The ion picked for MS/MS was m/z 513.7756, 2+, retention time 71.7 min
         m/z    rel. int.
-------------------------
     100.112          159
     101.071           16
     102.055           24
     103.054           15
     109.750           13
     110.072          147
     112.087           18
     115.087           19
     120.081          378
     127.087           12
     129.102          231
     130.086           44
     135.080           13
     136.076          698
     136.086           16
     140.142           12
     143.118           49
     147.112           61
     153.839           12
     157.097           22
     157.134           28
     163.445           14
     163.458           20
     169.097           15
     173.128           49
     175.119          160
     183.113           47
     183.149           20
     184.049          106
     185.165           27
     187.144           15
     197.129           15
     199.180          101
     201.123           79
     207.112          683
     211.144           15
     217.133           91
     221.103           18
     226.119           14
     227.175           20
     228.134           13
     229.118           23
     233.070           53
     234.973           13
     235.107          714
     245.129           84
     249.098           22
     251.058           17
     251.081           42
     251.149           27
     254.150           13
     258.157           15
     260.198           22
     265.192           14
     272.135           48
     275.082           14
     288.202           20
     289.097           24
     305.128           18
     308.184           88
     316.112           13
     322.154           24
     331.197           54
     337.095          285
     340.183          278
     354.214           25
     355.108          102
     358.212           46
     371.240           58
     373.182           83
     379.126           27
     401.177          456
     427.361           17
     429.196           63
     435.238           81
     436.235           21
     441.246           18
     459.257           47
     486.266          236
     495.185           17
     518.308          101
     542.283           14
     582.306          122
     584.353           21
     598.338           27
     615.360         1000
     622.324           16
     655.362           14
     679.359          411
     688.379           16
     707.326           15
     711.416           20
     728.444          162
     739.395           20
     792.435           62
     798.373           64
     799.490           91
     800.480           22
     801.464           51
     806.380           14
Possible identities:
1) YALPFLM(+15.99)R | confident
PTMs: oxidation on M7 | Chemical formula: C49H75N11O11S | Calculated mass: 1025.5368 Da | Explained intensity: 59% | Protein match: Abhydrolase domain containing 14A (ABHD14A, A0A8D0JBM3) | Protein positions: 181-188 | Residues whose order the peaks leave open: Y1-A2
Interpreted peaks: 175.119 is y1, 322.154 is y2, 435.238 is y3, 582.306 is y4, 679.359 is y5, 340.183 is y5²⁺, 235.107 is b2, 258.157 is y2-CH4SO, 305.128 is y2-NH3, 371.240 is y3-CH4SO, 518.308 is y4-CH4SO, 615.360 is y5-CH4SO, 308.184 is y5-CH4SO²⁺, 728.444 is y6-CH4SO, 207.112 is a2, 183.149 is int(LP-CO), 211.144 is int(LP), 217.133 is int(PF-CO), 245.129 is int(PF), 358.212 is int(LPF), 112.087 is Imm-R-NH3, 120.081 is Imm-F, 136.076 is Imm-Y

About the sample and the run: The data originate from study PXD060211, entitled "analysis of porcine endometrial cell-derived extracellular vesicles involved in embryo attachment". Organism(s): Sus scrofa domesticus. The sample: strain: primary endometrial cells; material: extracellular vesicles from cell culture medium; medium: DMEM without fetal bovine serum. Enzyme: trypsin. Data acquired on Q Exactive.